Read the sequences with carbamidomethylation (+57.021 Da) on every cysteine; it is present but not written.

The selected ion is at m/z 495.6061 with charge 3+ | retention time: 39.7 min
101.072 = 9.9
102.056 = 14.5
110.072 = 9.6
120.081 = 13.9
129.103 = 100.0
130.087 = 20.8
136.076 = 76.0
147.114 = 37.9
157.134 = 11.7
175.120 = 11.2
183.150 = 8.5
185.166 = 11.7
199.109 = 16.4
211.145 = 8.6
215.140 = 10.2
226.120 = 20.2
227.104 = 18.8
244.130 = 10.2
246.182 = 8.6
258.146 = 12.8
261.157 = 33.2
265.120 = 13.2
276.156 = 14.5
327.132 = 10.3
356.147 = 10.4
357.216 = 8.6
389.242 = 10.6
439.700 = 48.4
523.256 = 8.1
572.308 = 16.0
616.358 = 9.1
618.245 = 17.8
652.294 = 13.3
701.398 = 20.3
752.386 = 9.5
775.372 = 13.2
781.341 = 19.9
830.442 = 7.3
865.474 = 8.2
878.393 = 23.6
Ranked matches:
- LKDPQESAQVIEK	90%
Molecular formula: C64H109N17O23
Protein match: Altered inheritance of mitochondria protein 18, mitochondrial (CAALFM_C307940WA, A0A1D8PKW5)
Position in protein: 96-108
Organism: Candida albicans
Order not shown by the fragments: L1-D3, P4-V10
Assigned peaks: immonium Q = 101.072, immonium E = 102.056, y(1)-H2O = 129.103, y(1)-NH3 = 130.087, y(1) = 147.114, y(2)-H2O = 258.146, y(2) = 276.156, b(3) = 357.216, y(3) = 389.242
Probably mixed in: IPEEFDNK (2+, m/z 496.24): b(2) = 211.145, y(2) = 261.157, y(4) = 523.256, y(5) = 652.294, y(6) = 781.341, y(7) = 878.393

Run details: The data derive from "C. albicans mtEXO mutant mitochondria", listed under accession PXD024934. The specimen is from Candida albicans. Sample details: material: isolated mitochondria; extract: FASP trypsin digest. The digestion used trypsin. Fragmentation by HCD; spectra measured on LTQ Orbitrap Elite.